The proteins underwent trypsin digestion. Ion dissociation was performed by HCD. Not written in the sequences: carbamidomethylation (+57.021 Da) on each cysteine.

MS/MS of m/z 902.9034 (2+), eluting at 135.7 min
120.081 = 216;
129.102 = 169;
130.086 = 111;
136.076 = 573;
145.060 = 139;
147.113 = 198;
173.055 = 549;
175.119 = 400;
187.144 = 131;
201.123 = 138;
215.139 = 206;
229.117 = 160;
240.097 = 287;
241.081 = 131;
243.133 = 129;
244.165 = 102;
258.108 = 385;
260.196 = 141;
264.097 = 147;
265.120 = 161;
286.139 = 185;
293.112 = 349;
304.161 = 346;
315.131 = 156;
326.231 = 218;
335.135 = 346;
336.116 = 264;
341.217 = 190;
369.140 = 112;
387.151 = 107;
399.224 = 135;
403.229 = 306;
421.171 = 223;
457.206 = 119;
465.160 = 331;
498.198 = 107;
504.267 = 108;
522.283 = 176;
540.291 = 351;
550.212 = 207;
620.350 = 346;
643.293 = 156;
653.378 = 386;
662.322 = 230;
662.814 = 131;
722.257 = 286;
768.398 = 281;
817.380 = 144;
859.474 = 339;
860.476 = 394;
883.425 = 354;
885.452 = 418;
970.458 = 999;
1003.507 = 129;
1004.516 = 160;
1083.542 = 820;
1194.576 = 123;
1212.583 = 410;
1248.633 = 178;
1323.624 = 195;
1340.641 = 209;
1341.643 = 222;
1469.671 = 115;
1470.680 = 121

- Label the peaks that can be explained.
  175.119: y1
304.161: y2
403.229: y3
540.291: y4
653.378: y5
768.398: y6
883.425: y7
970.458: y8
1083.542: y9
1212.583: y10
1340.641: y11
1469.671: y12
173.055: b1
336.116: b2
465.160: b3
722.257: b5
522.283: y4-H2O
1194.576: y10-H2O
1323.624: y11-NH3
145.060: a1
201.123: int LS
215.139: int EL-CO
229.117: int DL
240.097: int EQ-H2O
243.133: int EL
258.108: int EQ
265.120: int YE-CO
293.112: int YE
369.140: int EQE-H2O
387.151: int EQE
421.171: int YEQ
550.212: int YEQE
136.076: imm Y
1341.643: y11 isotope
1470.680: y12 isotope

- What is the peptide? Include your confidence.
  (+43.01)-EYEQELSDDLHVER
Confidence in the match: very strong

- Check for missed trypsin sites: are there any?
  No missed sites.

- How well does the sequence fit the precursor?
  The calculated m/z equals 902.9028; accordingly, the error equals +0.6 ppm.

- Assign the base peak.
  You are looking at y8 at m/z 970.458, which corresponds to the last 8 residues (SDDLHVER), charge 1+.

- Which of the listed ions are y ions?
  y1, y2, y3, y4, y5, y6, y7, y8, y9, y10, y11 and y12.